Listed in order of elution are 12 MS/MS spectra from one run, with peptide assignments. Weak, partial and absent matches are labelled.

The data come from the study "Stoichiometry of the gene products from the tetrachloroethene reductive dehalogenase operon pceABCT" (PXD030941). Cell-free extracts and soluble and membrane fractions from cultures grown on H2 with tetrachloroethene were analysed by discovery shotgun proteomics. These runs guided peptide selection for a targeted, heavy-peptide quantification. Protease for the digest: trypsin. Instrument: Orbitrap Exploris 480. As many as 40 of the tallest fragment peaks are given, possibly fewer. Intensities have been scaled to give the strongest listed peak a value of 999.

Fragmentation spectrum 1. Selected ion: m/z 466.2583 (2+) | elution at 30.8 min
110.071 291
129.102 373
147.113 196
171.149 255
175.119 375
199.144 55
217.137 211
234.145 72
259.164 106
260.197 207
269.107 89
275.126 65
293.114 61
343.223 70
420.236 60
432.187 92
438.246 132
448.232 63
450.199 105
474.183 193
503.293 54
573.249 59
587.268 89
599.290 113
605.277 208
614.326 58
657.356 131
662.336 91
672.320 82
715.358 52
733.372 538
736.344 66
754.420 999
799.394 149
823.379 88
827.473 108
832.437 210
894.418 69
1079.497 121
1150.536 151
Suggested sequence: VVKDDDIK [0.99]
Explained peaks:
* 733.372 = y6
* 129.102 = y1-H2O
* 171.149 = a2
* 832.437 = y7
* 605.277 = y5
* 260.197 = y2
* 147.113 = y1
* 474.183 = KDDD internal
* 587.268 = y5-H2O
* 672.320 = b6
* 199.144 = b2
* 715.358 = y6-H2O

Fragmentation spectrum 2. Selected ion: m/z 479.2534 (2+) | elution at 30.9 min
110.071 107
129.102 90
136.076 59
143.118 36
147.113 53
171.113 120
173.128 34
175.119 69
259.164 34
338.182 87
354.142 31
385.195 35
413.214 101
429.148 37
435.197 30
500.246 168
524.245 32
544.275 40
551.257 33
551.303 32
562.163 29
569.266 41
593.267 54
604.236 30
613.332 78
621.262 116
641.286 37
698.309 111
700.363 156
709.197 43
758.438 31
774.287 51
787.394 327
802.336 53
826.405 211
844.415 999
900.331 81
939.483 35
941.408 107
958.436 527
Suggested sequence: IGSSLSHEK [0.99]
Explained peaks:
* 844.415 = y8
* 787.394 = y7
* 826.405 = y8-H2O
* 500.246 = y4
* 700.363 = y6
* 171.113 = b2
* 110.071 = immonium H
* 413.214 = y3
* 129.102 = y1-H2O
* 338.182 = LSH internal
* 613.332 = y5
* 147.113 = y1
* 143.118 = a2
* 385.195 = y7-H2O 2+
* 354.142 = SHE internal

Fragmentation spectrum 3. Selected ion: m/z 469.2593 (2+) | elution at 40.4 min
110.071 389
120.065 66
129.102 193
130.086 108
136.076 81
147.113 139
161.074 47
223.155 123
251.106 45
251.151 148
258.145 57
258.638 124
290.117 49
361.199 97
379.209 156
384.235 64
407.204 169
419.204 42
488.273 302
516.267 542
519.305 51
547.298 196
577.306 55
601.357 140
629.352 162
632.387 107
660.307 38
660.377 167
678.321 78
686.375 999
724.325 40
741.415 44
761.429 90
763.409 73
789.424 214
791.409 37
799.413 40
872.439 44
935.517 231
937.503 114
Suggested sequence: RFDTGTLK [0.60]
Explained peaks:
* 129.102 = y1-H2O
* 147.113 = y1
* 937.503 = precursor
* 130.086 = y1-NH3
* 678.321 = b6
* 763.409 = a7
* 419.204 = b3
* 660.307 = b6-H2O
* 791.409 = b7

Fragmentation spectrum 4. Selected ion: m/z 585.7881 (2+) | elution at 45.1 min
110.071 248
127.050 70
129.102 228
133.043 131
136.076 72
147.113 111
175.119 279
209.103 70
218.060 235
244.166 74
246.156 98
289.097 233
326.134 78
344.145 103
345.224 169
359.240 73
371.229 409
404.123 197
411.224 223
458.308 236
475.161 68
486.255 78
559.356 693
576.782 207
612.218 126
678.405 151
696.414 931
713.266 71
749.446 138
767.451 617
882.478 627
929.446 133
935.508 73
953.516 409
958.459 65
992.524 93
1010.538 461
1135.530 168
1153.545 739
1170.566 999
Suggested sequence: C(cam)GADAHTIVAR [0.99]
Explained peaks:
* 1170.566 = precursor
* 696.414 = y6
* 559.356 = y5
* 882.478 = y8
* 767.451 = y7
* 1010.538 = y10
* 953.516 = y9
* 175.119 = y1
* 110.071 = immonium H
* 458.308 = y4
* 218.060 = b2
* 289.097 = b3
* 576.782 = precursor-H2O 2+
* 404.123 = b4
* 345.224 = y3
* 678.405 = y6-H2O
* 749.446 = y7-H2O
* 133.043 = a1
* 612.218 = b6
* 246.156 = y2
* 992.524 = y10-H2O
* 935.508 = y9-H2O
* 713.266 = b7
* 209.103 = AH internal
* 475.161 = b5

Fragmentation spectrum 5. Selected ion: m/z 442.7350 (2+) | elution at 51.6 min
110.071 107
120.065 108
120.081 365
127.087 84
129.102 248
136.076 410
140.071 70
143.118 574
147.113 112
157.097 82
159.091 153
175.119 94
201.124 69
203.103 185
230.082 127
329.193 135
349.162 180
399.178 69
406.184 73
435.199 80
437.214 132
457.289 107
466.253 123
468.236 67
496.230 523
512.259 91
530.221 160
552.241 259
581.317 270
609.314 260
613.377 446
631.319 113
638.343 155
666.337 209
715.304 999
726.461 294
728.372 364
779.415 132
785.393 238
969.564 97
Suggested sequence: VGPGGHFLT [0.75]
Explained peaks:
* 120.081 = immonium F
* 728.372 = y7
* 129.102 = a2
* 785.393 = y8
* 631.319 = y6
* 120.065 = y1
* 110.071 = immonium H
* 157.097 = b2

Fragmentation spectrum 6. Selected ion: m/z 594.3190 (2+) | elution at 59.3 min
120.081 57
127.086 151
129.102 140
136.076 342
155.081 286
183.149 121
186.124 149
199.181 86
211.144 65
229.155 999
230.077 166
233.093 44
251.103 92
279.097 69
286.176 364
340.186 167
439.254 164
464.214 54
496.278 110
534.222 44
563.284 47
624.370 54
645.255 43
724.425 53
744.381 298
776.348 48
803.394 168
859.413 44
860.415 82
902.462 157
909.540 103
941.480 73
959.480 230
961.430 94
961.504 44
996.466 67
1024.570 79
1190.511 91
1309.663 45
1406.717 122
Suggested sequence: YDGKPIEVGPL [0.99]
Explained peaks:
* 229.155 = y2
* 286.176 = y3
* 136.076 = immonium Y
* 155.081 = GP internal
* 959.480 = b9
* 803.394 = b7
* 340.186 = PIE internal
* 439.254 = PIEV internal
* 902.462 = b8
* 127.086 = GP-CO internal
* 186.124 = GK internal
* 496.278 = y5-H2O
* 909.540 = y9
* 251.103 = a2
* 1024.570 = y10
* 941.480 = b9-H2O
* 279.097 = b2
* 211.144 = y2-H2O
* 464.214 = b4
* 724.425 = y7

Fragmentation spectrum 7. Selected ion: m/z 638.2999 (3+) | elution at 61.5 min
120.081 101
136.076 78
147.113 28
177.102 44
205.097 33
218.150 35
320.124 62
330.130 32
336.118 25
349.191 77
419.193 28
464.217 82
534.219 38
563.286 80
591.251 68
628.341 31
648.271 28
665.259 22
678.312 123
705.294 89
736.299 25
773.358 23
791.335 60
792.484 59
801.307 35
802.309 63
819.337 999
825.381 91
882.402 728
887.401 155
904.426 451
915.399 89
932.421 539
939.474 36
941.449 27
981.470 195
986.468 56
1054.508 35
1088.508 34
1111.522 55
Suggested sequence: GFRDDGGNLVGFDVDMAK [0.99]
Explained peaks:
* 819.337 = b8
* 882.402 = y8
* 932.421 = b9
* 904.426 = a9
* 981.470 = y9
* 678.312 = y6
* 120.081 = immonium F
* 825.381 = y7
* 915.399 = b9-NH3
* 705.294 = b7
* 464.217 = y4
* 563.286 = y5
* 349.191 = y3
* 591.251 = b5
* 802.309 = b8-NH3
* 320.124 = GFD internal
* 177.102 = a2
* 218.150 = y2
* 1088.508 = b11
* 205.097 = b2
* 330.130 = DVD internal
* 648.271 = b6
* 419.193 = VGFD internal
* 147.113 = y1

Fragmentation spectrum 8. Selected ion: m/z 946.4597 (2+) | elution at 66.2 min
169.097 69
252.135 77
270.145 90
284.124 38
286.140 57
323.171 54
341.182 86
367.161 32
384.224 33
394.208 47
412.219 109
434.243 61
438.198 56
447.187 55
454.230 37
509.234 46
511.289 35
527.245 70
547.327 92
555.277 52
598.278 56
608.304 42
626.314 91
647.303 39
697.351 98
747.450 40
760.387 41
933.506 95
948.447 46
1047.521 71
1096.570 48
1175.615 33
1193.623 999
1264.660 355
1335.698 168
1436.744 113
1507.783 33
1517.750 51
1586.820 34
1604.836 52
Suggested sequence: MATAPEMLNSVSGIDLDK [0.55]
Explained peaks:
* 933.506 = y9
* 1047.521 = y10
* 1517.750 = y14

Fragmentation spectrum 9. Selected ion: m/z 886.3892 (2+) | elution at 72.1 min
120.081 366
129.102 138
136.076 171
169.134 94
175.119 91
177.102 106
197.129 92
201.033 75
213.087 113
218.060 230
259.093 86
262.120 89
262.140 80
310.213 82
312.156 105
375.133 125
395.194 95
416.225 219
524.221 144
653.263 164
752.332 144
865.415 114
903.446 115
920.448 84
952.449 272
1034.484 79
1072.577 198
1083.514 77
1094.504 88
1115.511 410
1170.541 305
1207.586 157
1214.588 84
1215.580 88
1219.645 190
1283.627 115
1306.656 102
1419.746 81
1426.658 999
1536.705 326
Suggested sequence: GC(cam)QPDVYSLVEMMDK [0.99]
Explained peaks:
* 1426.658 = y12
* 1115.511 = y9
* 1536.705 = y13-H2O
* 952.449 = y8
* 218.060 = b2
* 136.076 = immonium Y
* 653.263 = y5
* 524.221 = y4
* 752.332 = y6
* 129.102 = y1-H2O
* 865.415 = y7
* 213.087 = PD internal
* 312.156 = PDV internal
* 1214.588 = y10
* 262.140 = y2

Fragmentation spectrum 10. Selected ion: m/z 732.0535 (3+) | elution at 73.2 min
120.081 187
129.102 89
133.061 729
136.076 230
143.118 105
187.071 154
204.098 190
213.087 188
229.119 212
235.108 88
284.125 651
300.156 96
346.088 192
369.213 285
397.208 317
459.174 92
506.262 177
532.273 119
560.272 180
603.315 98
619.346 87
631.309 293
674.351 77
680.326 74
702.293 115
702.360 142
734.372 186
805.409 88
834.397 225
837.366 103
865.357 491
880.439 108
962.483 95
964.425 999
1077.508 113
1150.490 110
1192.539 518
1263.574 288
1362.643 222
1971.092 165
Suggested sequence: AVVENHQDESIDELIAVLAK selected as M+1 [0.55]
Explained peaks:
* 143.118 = a2
* 962.483 = y17 2+
* 129.102 = y1-H2O

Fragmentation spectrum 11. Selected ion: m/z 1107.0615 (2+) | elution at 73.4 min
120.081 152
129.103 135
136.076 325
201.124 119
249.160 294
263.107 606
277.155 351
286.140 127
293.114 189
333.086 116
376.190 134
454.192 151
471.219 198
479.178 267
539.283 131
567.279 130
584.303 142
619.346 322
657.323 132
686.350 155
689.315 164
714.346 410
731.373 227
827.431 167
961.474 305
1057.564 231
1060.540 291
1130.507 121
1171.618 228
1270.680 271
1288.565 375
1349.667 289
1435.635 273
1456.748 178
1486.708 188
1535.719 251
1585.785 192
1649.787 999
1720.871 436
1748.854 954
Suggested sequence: YEGEPIPHLAELGENVIYLG [0.75]
Explained peaks:
* 1649.787 = b15
* 1748.854 = b16
* 136.076 = immonium Y
* 1060.540 = b19-H2O 2+
* 1349.667 = b12
* 479.178 = b4
* 293.114 = b2
* 689.315 = b6

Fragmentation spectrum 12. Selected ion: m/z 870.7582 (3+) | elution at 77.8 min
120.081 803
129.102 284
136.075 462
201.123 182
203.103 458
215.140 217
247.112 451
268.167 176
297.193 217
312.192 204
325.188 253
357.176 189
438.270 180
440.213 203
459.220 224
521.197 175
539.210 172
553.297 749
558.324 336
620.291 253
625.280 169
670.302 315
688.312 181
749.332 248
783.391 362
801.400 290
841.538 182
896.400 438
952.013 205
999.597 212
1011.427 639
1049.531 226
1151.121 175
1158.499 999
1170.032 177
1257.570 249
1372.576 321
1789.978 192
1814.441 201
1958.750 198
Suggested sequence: EAGDTTLLPGGLIDVFDFEEENTK [0.90]
Explained peaks:
* 1158.499 = y9
* 120.081 = immonium F
* 553.297 = PGGLID internal
* 1011.427 = y8
* 203.103 = TT internal
* 896.400 = y7
* 783.391 = b8-H2O
* 1372.576 = y11
* 670.302 = b7-H2O
* 801.400 = b8
* 129.102 = y1-H2O
* 620.291 = y5
* 325.188 = LPGG internal
* 1257.570 = y10
* 749.332 = y6
* 215.140 = TL internal
* 688.312 = b7
* 438.270 = PGGLI internal
* 268.167 = LPG internal
* 539.210 = FDFE internal